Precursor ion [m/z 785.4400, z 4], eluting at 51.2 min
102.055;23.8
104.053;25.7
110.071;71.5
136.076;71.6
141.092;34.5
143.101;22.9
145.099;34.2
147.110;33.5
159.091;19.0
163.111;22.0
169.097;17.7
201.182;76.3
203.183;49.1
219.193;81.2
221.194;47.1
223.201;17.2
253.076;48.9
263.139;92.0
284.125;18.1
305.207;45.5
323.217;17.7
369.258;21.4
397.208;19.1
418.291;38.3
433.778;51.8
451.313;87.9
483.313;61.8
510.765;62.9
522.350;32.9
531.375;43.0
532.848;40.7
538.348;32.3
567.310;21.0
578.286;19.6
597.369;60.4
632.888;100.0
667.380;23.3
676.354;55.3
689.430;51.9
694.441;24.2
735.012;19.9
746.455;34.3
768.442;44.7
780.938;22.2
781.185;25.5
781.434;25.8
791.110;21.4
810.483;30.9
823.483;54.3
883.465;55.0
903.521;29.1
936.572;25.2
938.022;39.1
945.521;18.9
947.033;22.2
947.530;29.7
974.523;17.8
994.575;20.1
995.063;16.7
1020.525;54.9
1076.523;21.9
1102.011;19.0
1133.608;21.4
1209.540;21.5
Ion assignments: y(1) +K(itraq8) (451.313); y(2) +S (538.348); y(3) +E (667.380); y(4) +T (768.442); y(5) +D (883.465); y(6) +H (1020.525); y(6)^2 (510.765); y(7) +I (1133.608); y(7)^2 (567.310); b(1)^2 +(itraq8)-K(itraq8) (369.258); b(2)^2 +E (433.778); b(3)^2 +V (483.313); b(4)^2 +V (532.848); b(5)^2 +E (597.369); b(6)^2 +A (632.888); b(7)^2 +I (689.430); b(8)^2 +N (746.455); b(9)^2 +Q (810.483); b(11)^2 +GE (903.521); b(12)^2 +S (947.033); b(16)^3 (791.110); b(12)-H2O^2 (938.022); b(13)-H2O^2 (994.575); b(13)-NH3^2 (995.063); precursor-H2O^4 (780.938); precursor-NH3^4 (781.185); immonium E (102.055); immonium H (110.071); precursor-NH3^4+i (781.434); b(12)^2+i (947.530)
Top candidate: (itraq8)-K(itraq8)EVVEAINQGESIIHDTESK(itraq8)
Probability correct: 99%
Alternatives: -
PTMs: an iTRAQ 8-plex tag on the N-terminus, an iTRAQ 8-plex tag on K1 and an iTRAQ 8-plex tag on K20; Calculated monoisotopic mass: 3137.7336 Da; Share of listed intensity explained: 50%; Backbone bonds with an ion: 18 of 19; Measured neutral mass: 3137.731 Da; Order not fixed by the main ion series: G10-E11

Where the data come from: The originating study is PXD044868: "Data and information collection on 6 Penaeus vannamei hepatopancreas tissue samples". Sample species: Penaeus vannamei. The peptides result from digestion with trypsin. Note that the instrument was Q Exactive HF.